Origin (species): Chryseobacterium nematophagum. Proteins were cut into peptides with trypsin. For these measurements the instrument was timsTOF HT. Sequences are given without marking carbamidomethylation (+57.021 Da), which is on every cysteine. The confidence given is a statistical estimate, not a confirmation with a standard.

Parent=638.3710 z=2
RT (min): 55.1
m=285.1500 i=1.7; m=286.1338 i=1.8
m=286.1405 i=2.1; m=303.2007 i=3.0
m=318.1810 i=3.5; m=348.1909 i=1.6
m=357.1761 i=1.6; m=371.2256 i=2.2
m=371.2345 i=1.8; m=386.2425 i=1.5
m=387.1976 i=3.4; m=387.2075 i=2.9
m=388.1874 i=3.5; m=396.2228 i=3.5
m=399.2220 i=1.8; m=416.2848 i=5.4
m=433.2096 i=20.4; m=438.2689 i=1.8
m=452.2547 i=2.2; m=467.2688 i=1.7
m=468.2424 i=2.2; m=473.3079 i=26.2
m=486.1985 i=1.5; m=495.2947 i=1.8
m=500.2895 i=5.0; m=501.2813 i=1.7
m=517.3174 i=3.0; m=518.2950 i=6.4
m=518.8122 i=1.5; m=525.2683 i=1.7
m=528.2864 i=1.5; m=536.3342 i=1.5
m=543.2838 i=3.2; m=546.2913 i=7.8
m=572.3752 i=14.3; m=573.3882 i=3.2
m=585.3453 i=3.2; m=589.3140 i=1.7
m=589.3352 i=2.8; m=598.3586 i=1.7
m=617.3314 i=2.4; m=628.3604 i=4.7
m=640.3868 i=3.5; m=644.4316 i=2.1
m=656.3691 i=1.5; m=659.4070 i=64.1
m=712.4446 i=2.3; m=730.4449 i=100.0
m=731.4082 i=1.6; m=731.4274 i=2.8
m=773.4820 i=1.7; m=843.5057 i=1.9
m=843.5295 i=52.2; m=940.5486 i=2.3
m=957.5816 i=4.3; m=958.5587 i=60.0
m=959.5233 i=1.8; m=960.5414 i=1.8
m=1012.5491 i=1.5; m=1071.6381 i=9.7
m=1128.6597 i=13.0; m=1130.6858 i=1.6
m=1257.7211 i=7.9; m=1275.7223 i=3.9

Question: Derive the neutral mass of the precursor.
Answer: 1274.727 Da. Working: subtract the proton mass 1.00728 from the m/z, then multiply by 2.

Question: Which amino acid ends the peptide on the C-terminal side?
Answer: Lysine, K.

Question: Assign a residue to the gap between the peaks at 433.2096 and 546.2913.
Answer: Between the peaks lies a gap of 113.0817, matching leucine or isoleucine (L/I), for which the residue mass is 113.0841.

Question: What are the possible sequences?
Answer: FGLN(deam)LASVGLGVK (prob. 0.99)

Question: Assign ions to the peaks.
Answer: 286.14: internal GLN(deam) | 303.20: y3 | 318.18: b3 | 371.23: internal LASV | 399.22: internal GLN(deam)L | 416.28: y4 | 433.21: b4 | 473.31: y5 | 518.30: a5 | 528.29: b5-H2O | 546.29: b5 | 572.38: y6 | 589.34: a6 | 617.33: b6 | 659.41: y7 | 730.44: y8 | 843.53: y9 | 940.55: y10-H2O | 958.56: y10 | 1012.55: b11-H2O | 1071.64: y11 | 1128.66: y12 | 1275.72: precursor

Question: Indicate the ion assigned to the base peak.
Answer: Ion y8 is the peak at m/z 730.4449: the last 8 residues (ASVGLGVK), charge 1+.

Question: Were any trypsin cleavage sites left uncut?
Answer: No missed cleavages.

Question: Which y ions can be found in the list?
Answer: y3, y4, y5, y6, y7, y8, y9, y10, y11 and y12.